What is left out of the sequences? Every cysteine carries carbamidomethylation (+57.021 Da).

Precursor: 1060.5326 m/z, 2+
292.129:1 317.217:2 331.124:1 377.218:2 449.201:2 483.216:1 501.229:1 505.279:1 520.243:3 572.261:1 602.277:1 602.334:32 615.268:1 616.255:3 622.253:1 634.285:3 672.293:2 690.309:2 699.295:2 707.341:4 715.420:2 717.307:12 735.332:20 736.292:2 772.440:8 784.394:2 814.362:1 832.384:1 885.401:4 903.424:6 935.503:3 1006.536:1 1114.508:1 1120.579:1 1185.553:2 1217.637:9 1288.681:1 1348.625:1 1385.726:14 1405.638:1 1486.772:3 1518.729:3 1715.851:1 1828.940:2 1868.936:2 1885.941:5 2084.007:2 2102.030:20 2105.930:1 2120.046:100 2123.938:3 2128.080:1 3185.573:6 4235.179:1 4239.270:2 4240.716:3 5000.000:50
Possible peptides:
1. AYGLDNTPAPNAYGLPGMLGK [almost certain]
Modifications: none
Elemental formula: C95H146N24O29S
Calculated monoisotopic mass: 2119.0408 Da
Precursor error: +4.6 ppm
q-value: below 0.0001
Ions assigned: 317.217 = y3; 505.279 = y5; 602.334 = y6; 715.420 = y7; 772.440 = y8; 935.503 = y9; 1006.536 = y10; 1120.579 = y11; 1217.637 = y12; 1288.681 = y13; 1385.726 = y14; 1486.772 = y15; 1715.851 = y17; 1828.940 = y18; 1885.941 = y19; 292.129 = b3; 520.243 = b5; 634.285 = b6; 735.332 = b7; 832.384 = b8; 903.424 = b9; 1114.508 = b11; 1185.553 = b12; 1348.625 = b13; 1405.638 = b14; 1518.729 = b15; 1868.936 = y19-NH3; 814.362 = b8-H2O; 885.401 = b9-H2O; 707.341 = a7; 2120.046 = parent; 331.124 = internal-DNT; 449.201 = internal-YGLD

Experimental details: Organism: Adineta vaga. Recorded for this sample: material: whole animal soluble protein extract. Digested with trypsin. Recorded on timsTOF Pro.